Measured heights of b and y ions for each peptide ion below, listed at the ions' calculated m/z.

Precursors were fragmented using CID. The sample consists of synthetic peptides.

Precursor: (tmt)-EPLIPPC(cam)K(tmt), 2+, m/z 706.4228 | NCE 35
* (359.213, 38) (b1)
* (365.710, 13) (y4++)
* (376.276, 4) (y1)
* (456.266, 2) (b2)
* (527.320, 3) (y7++)
* (536.306, 3) (y2)
* (569.350, 17) (b3)
* (633.359, 6) (y3)
* (682.434, 81) (b4)
* (730.412, 100) (y4)
* (843.496, 4) (y5)
* (1036.570, 1) (b7)
* (1053.633, 16) (y7)

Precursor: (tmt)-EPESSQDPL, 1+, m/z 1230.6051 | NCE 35
* (359.213, 3) (b1)
* (585.308, 3) (b3)
* (672.340, 1) (b4)
* (759.372, 1) (b5)
* (872.400, 9) (y8)
* (887.431, 5) (b6)
* (1002.458, 100) (b7)
* (1099.510, 3) (b8)

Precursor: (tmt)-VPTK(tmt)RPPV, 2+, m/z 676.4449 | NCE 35
* (215.139, 2) (y2)
* (312.192, 6) (y3)
* (329.239, 35) (b1)
* (442.802, 2) (b4++)
* (468.293, 3) (y4)
* (512.329, 44) (y7++)
* (520.853, 35) (b5++)
* (569.379, 2) (b6++)
* (617.905, 2) (b7++)
* (825.551, 2) (y5)
* (884.597, 2) (b4)
* (926.598, 2) (y6)
* (1023.651, 100) (y7)
* (1040.698, 6) (b5)

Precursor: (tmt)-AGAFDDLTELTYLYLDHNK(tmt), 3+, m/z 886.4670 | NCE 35
* (301.207, 6) (b1)
* (314.192, 23) (y3++)
* (371.706, 3) (y4++)
* (376.276, 65) (y1)
* (428.248, 13) (y5++)
* (429.266, 16) (b3)
* (490.319, 52) (y2)
* (509.780, 10) (y6++)
* (566.322, 68) (y7++)
* (576.334, 26) (b4)
* (627.378, 74) (y3)
* (647.853, 10) (y8++)
* (691.361, 55) (b5)
* (698.377, 35) (y9++)
* (742.405, 71) (y4)
* (754.919, 71) (y10++)
* (806.388, 65) (b6)
* (819.440, 45) (y11++)
* (855.489, 100) (y5)
* (869.964, 19) (y12++)
* (919.472, 48) (b7)
* (926.506, 26) (y13++)
* (984.020, 52) (y14++)
* (1018.552, 90) (y6)
* (1020.520, 42) (b8)
* (1041.533, 10) (y15++)
* (1084.541, 19) (b17++)
* (1115.068, 10) (y16++)
* (1131.636, 42) (y7)
* (1141.562, 39) (b18++)
* (1149.562, 32) (b9)
* (1150.586, 26) (y17++)
* (1179.097, 10) (y18++)
* (1262.647, 23) (b10)
* (1294.699, 26) (y8)
* (1363.694, 10) (b11)
* (1395.747, 10) (y9)
* (1508.831, 13) (y10)
* (1526.758, 3) (b12)
* (1639.842, 13) (b13)

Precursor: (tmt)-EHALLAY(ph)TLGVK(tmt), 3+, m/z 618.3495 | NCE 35
* (284.158, 1) (b3++)
* (340.700, 3) (b4++)
* (359.213, 2) (b1)
* (376.276, 49) (y1)
* (397.242, 5) (b5++)
* (432.761, 5) (b6++)
* (475.344, 24) (y2)
* (495.267, 1) (y6++)
* (496.272, 2) (b2)
* (530.786, 3) (y7++)
* (532.366, 100) (y3)
* (554.276, 37) (b7++)
* (567.309, 3) (b3)
* (587.328, 8) (y8++)
* (604.799, 50) (b8++)
* (643.870, 1) (y9++)
* (645.450, 13) (y4)
* (661.341, 27) (b9++)
* (680.393, 8) (b4)
* (689.852, 83) (b10++)
* (739.386, 31) (b11++)
* (746.497, 9) (y5)
* (747.918, 5) (y11++)
* (793.477, 8) (b5)
* (864.514, 4) (b6)
* (989.527, 3) (y6)
* (1060.564, 2) (y7)

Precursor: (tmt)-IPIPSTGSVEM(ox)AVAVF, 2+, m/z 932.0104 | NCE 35
* (343.254, 30) (b1)
* (553.391, 100) (b3)
* (737.476, 7) (b5)
* (782.375, 7) (y7)
* (838.524, 7) (b6)
* (881.444, 7) (y8)
* (895.545, 7) (b7)
* (1081.646, 11) (b9)
* (1210.688, 7) (b10)
* (1310.630, 30) (y13)
* (1520.766, 15) (y15)
* (1527.829, 11) (b13)

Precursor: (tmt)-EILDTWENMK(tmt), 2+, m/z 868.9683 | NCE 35
* (359.213, 24) (b1)
* (376.276, 16) (y1)
* (472.297, 23) (b2)
* (507.316, 8) (y2)
* (585.381, 18) (b3)
* (621.359, 27) (y3)
* (689.866, 1) (y9++)
* (700.408, 100) (b4)
* (750.402, 19) (y4)
* (801.456, 16) (b5)
* (936.481, 17) (y5)
* (987.535, 7) (b6)
* (1037.529, 80) (y6)
* (1116.578, 16) (b7)
* (1152.556, 30) (y7)
* (1230.620, 9) (b8)
* (1265.640, 20) (y8)
* (1361.661, 9) (b9)
* (1378.724, 14) (y9)

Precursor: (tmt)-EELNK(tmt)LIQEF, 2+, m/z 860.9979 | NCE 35
* (359.213, 4) (b1)
* (423.187, 1) (y3)
* (488.255, 10) (b2)
* (536.271, 1) (y4)
* (536.824, 21) (b5++)
* (593.366, 43) (b6++)
* (601.339, 5) (b3)
* (649.908, 57) (b7++)
* (713.937, 79) (b8++)
* (715.382, 7) (b4)
* (778.458, 100) (b9++)
* (1006.613, 5) (y6)
* (1072.640, 6) (b5)
* (1120.656, 6) (y7)
* (1185.724, 8) (b6)
* (1233.740, 7) (y8)
* (1298.808, 12) (b7)
* (1362.783, 4) (y9)
* (1426.867, 1) (b8)